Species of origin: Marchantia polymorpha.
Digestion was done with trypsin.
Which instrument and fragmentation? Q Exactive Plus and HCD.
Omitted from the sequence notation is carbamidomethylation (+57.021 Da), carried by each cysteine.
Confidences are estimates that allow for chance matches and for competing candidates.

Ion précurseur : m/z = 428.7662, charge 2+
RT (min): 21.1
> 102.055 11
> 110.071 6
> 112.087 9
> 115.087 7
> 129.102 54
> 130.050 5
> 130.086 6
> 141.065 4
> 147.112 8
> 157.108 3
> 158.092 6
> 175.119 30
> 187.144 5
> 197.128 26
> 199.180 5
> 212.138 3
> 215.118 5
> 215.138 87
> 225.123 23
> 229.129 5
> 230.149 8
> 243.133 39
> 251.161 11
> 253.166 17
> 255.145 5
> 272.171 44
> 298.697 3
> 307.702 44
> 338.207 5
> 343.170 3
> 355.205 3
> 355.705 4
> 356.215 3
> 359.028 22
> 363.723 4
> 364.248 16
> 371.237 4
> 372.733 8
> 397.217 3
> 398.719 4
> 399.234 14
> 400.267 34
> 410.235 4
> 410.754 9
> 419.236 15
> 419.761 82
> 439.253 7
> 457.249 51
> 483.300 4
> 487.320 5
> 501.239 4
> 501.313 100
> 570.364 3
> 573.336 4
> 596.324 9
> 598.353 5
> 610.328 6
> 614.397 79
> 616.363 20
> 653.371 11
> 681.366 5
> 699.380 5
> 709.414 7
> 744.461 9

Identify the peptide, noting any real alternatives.
ELLTKPR
Confidence: near certain
Not ruled out: none found

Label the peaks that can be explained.
175.119: y1; 272.171: y2; 400.267: y3; 501.313: y4; 251.161: y4++; 614.397: y5; 307.702: y5++; 364.248: y6++; 243.133: b2; 356.215: b3; 157.108: y1-H2O; 158.092: y1-NH3; 255.145: y2-NH3; 483.300: y4-H2O; 298.697: y5-H2O++; 225.123: b2-H2O; 338.207: b3-H2O; 439.253: b4-H2O; 102.055: a1; 215.138: a2; 419.761: p-H2O++; 212.138: internal TK-H2O; 230.149: internal TK; 112.087: imm(R-NH3)

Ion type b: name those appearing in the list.
b2 and b3.

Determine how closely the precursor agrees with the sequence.
The error is +0.1 ppm relative to the theoretical m/z of 428.7662.